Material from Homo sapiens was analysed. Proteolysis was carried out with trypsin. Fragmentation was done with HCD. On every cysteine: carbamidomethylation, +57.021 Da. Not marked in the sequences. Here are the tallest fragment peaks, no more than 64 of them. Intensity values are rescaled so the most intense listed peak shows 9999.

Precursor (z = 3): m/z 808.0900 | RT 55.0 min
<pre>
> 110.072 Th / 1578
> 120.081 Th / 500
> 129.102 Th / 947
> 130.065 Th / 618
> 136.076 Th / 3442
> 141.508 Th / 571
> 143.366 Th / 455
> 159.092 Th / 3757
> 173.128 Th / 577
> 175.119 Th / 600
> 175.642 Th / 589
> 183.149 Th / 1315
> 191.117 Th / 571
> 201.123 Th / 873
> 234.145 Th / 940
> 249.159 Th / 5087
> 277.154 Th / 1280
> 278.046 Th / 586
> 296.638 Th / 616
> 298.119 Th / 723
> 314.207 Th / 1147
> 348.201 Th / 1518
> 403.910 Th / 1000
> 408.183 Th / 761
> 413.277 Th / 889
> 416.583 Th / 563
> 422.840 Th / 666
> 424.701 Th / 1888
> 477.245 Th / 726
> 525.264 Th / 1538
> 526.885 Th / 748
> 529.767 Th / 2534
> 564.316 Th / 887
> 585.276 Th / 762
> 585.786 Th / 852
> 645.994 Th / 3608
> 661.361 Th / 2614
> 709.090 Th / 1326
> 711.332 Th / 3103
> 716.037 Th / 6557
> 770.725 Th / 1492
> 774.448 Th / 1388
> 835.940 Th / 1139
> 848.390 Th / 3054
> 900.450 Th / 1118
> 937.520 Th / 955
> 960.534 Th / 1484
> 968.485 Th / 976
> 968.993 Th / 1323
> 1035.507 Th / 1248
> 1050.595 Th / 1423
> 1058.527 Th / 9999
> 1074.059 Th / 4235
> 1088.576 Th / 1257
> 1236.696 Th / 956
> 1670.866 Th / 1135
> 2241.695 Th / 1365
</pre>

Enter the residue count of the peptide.
Length: 21 residues.

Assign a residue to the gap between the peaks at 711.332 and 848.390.
It works out to 137.058, which fits histidine (H) (residue mass 137.059).

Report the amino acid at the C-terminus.
That is lysine (K).

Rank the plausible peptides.
IYPLHELALWQPLHADSGFSK
Assignment confidence: 0.99

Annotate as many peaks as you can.
immonium H 110.072, immonium F 120.081, y1-H2O 129.102, immonium Y 136.076, immonium W 159.092, y2 234.145, a2 249.159, b2 277.154, internal PLH 348.201, y8 2+ 424.701, internal PLHE 477.245, y5 525.264, y10 2+ 529.767, y11-NH3 2+ 585.276, y7 711.332, y19 3+ 716.037, y8 848.390, b8 937.520, y17 2+ 968.485, y17 2+ iso1 968.993, b9 1050.595, y10 1058.527, b10 1236.696